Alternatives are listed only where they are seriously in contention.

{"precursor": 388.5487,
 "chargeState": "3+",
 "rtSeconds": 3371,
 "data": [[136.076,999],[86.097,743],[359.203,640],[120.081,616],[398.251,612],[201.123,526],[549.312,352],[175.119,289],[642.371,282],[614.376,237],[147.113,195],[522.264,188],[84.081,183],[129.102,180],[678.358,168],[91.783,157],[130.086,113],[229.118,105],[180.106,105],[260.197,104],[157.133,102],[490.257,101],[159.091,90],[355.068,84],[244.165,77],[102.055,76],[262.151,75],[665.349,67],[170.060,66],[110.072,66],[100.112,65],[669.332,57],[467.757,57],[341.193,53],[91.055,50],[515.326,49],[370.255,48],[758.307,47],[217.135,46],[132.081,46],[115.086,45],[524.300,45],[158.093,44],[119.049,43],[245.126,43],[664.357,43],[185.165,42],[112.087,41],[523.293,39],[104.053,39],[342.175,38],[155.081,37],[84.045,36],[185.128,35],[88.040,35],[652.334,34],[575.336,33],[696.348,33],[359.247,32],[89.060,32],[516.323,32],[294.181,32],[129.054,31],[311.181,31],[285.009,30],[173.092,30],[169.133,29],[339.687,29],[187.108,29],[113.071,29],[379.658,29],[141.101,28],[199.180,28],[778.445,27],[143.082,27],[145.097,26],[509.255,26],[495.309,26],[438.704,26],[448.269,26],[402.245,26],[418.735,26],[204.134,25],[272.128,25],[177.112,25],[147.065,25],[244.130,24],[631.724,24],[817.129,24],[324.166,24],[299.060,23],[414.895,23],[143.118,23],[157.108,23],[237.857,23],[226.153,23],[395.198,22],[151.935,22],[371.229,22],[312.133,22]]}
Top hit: RALGPFYPSR [99%]
Formula: C54H82N16O13 | Calculated monoisotopic mass: 1162.6247 Da | Share of listed intensity explained: 54% | Backbone bonds with an ion: 6 of 9 | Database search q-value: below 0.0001 | Protein: Alpha-crystallin A chain (Cryaa, P24622) | Location: 12-21 | Neutral mass: 1162.624 Da | Order not fixed by the main ion series: R1-G4
Peak labels: 175.119 is y1+; 262.151 is y2+; 359.203 is y3+; 180.106 is y3++; 522.264 is y4+; 669.332 is y5+; 398.251 is b4+; 495.309 is b5+; 642.371 is b6+; 157.108 is y1-H2O+; 158.093 is y1-NH3+; 245.126 is y2-NH3+; 341.193 is y3-H2O+; 342.175 is y3-NH3+; 370.255 is a4+; 614.376 is a6+; 155.081 is internal GP; 157.133 is internal AL-CO; 185.128 is internal AL; 86.097 is imm L/I; 112.087 is imm R-NH3; 120.081 is imm F; 136.076 is imm Y

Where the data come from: Sample origin: Mus musculus. Frozen retinas ground in liquid nitrogen, lysed in SDC buffer, reduced with TCEP, alkylated with chloroacetamide, digested with Lys-C and trypsin, desalted on C18; label-free DDA LC-MS/MS on Q Exactive, MaxQuant/MaxLFQ quantification. Experimental condition: material: retina; genotype: wild type; health: healthy; time: postnatal day 38; setting: dark rearing to postnatal day 28, then cyclic light rearing for 9 days; sex: male. The protease used was trypsin. How were the spectra acquired? On Q Exactive, using HCD.